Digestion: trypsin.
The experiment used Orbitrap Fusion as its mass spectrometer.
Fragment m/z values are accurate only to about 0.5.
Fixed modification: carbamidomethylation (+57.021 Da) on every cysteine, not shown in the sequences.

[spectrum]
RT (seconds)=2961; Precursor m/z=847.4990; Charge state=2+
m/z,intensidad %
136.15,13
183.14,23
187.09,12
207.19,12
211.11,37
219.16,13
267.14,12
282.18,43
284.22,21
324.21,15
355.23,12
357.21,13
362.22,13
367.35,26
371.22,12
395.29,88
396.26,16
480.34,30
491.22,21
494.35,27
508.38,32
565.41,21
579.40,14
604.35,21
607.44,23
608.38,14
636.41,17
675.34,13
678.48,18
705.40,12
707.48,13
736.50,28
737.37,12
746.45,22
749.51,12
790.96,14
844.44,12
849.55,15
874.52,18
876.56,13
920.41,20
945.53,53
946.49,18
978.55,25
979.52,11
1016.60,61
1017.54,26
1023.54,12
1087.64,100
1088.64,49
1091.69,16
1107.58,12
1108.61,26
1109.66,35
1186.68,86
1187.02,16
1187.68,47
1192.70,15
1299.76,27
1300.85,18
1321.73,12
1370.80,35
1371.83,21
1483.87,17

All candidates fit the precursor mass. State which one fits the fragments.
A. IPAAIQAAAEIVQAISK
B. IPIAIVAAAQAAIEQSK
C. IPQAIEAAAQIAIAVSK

Select B (IPIAIVAAAQAAIEQSK). Series b and y, matched ions: 5 for A, 21 for B and 4 for C.

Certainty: secure
Fragment assignments: y3 +QSK at 362.22; y4 +E at 491.22; y5 +I at 604.35; y6 +A at 675.34; y7 +A at 746.45; y8 +Q at 874.52; y9 +A at 945.53; y10 +A at 1016.60; y11 +A at 1087.64; y12 +V at 1186.68; y13 +I at 1299.76; y14 +A at 1370.80; y15 +I at 1483.87; y16++ +P at 790.96; b2 +IP at 211.11; b3 +I at 324.21; b4 +A at 395.29; b5 +I at 508.38; b6 +V at 607.44; b7 +A at 678.48; b8 +A at 749.51; a2 at 183.14; a4 at 367.35; a5 at 480.34; a6 at 579.40; b4 iso1 at 396.26; y9 iso1 at 946.49; y10 iso1 at 1017.54; y11 iso1 at 1088.64; y13 iso1 at 1300.85; y14 iso1 at 1371.83